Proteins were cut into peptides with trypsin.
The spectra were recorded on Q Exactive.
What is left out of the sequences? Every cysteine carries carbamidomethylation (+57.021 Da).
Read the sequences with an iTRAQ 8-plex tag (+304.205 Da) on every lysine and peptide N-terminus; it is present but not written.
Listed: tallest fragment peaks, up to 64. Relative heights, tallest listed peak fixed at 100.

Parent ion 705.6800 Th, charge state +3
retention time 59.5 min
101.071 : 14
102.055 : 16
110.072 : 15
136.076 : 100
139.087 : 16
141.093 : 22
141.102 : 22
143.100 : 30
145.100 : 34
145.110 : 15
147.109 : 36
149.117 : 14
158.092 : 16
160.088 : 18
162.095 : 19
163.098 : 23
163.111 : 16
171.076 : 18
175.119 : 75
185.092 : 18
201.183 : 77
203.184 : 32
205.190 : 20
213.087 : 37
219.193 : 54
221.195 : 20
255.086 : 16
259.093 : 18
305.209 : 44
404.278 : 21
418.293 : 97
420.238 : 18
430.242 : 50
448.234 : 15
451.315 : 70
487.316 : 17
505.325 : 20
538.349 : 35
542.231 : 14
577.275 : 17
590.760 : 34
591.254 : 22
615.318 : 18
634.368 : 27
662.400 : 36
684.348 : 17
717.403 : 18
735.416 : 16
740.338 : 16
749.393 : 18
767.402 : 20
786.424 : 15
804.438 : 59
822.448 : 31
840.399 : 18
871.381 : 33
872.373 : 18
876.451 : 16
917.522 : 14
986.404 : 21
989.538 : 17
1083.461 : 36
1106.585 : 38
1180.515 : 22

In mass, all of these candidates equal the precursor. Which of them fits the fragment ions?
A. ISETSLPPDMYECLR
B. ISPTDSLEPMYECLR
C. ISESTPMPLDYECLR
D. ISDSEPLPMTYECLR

A, that is, ISETSLPPDMYECLR. b and y ions matched to peaks: 15 for A, 7 for B, 8 for C and 6 for D.

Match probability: 0.99
Peak labels:
102.055  imm E
136.076  imm Y
158.092  y1-NH3
175.119  y1
418.293  b1
448.234  y3
487.316  b2-H2O
505.325  b2
542.231  y8++
577.275  y4
590.760  y9++
634.368  b3
717.403  b4-H2O
735.416  b4
740.338  y5
804.438  b5-H2O
822.448  b5
871.381  y6
917.522  b6-H2O
986.404  y7
1083.461  y8
1180.515  y9